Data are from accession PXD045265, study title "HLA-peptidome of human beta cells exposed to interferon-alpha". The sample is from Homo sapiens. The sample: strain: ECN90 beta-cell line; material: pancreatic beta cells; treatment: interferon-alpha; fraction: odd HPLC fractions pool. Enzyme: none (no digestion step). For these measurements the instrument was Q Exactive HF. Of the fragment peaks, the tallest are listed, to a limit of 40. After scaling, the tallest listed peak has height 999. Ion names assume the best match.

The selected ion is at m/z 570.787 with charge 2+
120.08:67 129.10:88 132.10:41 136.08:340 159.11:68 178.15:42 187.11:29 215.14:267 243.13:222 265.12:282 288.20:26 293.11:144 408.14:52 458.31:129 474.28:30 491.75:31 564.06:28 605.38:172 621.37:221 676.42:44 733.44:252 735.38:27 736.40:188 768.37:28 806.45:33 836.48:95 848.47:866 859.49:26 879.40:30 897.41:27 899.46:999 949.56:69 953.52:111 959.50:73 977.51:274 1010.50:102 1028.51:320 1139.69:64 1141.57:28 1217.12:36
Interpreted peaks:
Imm-F	120.08
y1	132.10
Imm-Y	136.08
a2	265.12
y2	288.20
b2	293.11
b3	408.14
y4	458.31
int FGIR	474.28
y5	605.38
y6	676.42
y7	733.44
y8	848.47
y9-H2O	959.50
y9	977.51
Putative peptide: YEDGAFGIRI (near certain, 99%)
Modifications: none; Monoisotopic mass: 1139.5611 Da; Explained intensity: 47%; Cleavages seen: 8 of 9; Species: Homo sapiens
Likely also present: LEYDYRGLI/2 at m/z 571.30, with b2 243.13, y5 621.37, y6 736.40, b7 897.41, y7 899.46, b8 1010.50, y8 1028.51